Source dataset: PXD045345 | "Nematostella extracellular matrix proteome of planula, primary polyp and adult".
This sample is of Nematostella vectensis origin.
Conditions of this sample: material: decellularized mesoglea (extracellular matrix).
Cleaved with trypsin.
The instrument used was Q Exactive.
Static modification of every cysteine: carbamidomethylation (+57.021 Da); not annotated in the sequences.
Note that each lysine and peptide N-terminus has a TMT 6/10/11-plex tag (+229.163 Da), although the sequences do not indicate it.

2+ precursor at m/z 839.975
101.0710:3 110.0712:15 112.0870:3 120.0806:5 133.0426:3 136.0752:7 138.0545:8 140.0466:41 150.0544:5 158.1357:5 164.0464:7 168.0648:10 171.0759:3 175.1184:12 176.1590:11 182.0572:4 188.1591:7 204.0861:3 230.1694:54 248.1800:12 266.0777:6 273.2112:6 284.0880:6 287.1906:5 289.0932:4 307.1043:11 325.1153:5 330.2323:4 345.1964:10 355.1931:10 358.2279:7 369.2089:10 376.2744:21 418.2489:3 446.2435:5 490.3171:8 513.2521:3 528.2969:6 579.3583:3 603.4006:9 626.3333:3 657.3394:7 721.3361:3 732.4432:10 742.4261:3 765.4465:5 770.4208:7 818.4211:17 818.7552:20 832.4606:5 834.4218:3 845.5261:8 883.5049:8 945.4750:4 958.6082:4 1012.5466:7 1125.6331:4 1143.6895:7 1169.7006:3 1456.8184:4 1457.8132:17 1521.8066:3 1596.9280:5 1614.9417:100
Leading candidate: DTM[+15.9949]QLIELNK
Est. probability: 0.90
Modified residues: oxidation on M3
Molecular formula: C67[13C]8H129N15[15N]2O23S
Explained intensity: 29%
Backbone bonds with an ion: 8 of 9
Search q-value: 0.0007
Species: Nematostella vectensis
Measured neutral mass: 1677.935 Da
What each peak is: 101.0710: imm Q; 230.1694: cleaved tag; 345.1964: b1; 376.2744: y1; 418.2489: a2; 446.2435: b2; 490.3171: y2; 603.4006: y3; 657.3394: b4-CH4SO; 721.3361: b4; 732.4432: y4; 770.4208: b5-CH4SO; 834.4218: b5; 845.5261: y5; 883.5049: b6-CH4SO; 958.6082: y6; 1012.5466: b7-CH4SO; 1125.6331: b8-CH4SO; 1169.7006: y8-CH4SO